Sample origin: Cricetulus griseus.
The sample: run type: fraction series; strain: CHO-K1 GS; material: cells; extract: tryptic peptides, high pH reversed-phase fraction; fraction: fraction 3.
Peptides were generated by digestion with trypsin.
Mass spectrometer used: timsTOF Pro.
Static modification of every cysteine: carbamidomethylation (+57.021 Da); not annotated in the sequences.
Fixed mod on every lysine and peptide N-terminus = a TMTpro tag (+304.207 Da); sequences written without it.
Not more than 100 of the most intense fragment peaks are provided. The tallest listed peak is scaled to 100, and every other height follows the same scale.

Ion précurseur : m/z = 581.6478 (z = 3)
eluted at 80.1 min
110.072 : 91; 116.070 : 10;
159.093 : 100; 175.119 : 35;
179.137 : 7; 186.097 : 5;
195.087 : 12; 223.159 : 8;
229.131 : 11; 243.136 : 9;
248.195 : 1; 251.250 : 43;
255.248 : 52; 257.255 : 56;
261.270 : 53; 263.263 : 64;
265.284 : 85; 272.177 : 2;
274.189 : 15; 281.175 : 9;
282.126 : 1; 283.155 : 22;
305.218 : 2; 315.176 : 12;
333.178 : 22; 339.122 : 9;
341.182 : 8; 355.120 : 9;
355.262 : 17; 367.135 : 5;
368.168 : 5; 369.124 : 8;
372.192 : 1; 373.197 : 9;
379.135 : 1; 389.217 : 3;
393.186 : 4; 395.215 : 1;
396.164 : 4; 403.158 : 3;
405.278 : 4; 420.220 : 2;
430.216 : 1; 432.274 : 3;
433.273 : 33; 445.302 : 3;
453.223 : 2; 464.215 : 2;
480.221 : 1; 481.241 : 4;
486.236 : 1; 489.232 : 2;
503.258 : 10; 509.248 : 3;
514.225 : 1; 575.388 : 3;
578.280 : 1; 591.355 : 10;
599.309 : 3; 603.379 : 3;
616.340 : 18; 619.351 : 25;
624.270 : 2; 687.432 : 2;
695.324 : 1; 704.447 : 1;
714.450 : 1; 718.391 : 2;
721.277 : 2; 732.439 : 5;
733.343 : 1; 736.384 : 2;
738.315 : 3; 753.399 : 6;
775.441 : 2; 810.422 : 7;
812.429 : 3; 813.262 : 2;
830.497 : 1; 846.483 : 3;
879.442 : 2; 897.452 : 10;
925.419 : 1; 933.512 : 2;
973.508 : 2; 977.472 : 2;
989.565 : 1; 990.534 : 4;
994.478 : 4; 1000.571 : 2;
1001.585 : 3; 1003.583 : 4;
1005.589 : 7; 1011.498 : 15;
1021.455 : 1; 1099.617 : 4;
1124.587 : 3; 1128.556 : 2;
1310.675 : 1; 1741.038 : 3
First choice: QWLNSGHINDVR
Estimated confidence: 0.99
Molecular formula: C70[13C]7H120N22[15N]2O22; Calculated mass: 1741.9185 Da; Precursor error: +1.8 ppm; Measured neutral mass: 1741.922 Da; Order not fixed by the main ion series: none
Fragment assignments:
159.093,imm W
110.072,imm H
175.119,y1
433.273,b1
619.351,b2
616.340,y5
1011.498,y9
274.189,y2
897.452,y8
591.355,a2
503.258,y4
810.422,y7
753.399,y6
732.439,b3
396.164,NSGH internal
994.478,y9-NH3
990.534,b6
405.278,a1
1124.587,y10
389.217,y3
846.483,b4
599.309,y5-NH3
973.508,b6-NH3
736.384,y6-NH3
879.442,y8-H2O
933.512,b5
372.192,y3-NH3
704.447,a3
480.221,HIND internal
1310.675,y11
486.236,y4-NH3